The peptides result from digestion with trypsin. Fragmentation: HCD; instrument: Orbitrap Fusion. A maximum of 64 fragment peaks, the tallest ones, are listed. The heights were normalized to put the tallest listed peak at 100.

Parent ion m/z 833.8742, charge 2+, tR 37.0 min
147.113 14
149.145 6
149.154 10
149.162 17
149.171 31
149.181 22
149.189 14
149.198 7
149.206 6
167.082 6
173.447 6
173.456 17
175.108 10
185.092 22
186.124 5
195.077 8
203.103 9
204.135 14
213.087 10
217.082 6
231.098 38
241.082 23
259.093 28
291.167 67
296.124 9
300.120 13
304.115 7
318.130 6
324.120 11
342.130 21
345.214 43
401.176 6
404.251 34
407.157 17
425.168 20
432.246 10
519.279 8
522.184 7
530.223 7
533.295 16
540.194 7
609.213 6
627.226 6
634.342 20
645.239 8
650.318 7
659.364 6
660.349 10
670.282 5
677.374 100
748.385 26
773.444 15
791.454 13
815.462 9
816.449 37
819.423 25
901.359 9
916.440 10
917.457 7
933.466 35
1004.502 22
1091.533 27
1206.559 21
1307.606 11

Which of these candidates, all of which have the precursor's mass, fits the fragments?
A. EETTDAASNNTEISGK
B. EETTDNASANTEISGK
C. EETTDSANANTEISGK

EETTDSANANTEISGK, listed as C. Matching the b and y ions to the spectrum gives 11 for A, 12 for B and 14 for C.

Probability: 99%
Ion assignments: 147.11 [y1] | 204.14 [y2] | 291.17 [y3] | 404.25 [y4] | 533.30 [y5] | 634.34 [y6] | 748.39 [y7] | 819.42 [y8] | 933.47 [y9] | 1004.50 [y10] | 1091.53 [y11] | 1206.56 [y12] | 1307.61 [y13] | 259.09 [b2] | 186.12 [y2-H2O] | 916.44 [y9-NH3] | 241.08 [b2-H2O] | 342.13 [b3-H2O] | 645.24 [b6-H2O] | 901.36 [b9-H2O] | 231.10 [a2] | 175.11 [int. TT-CO] | 185.09 [int. TT-H2O] | 203.10 [int. TT] | 217.08 [int. TD] | 300.12 [int. TTD-H2O] | 304.12 [int. TDS] | 318.13 [int. TTD] | 401.18 [int. NANT]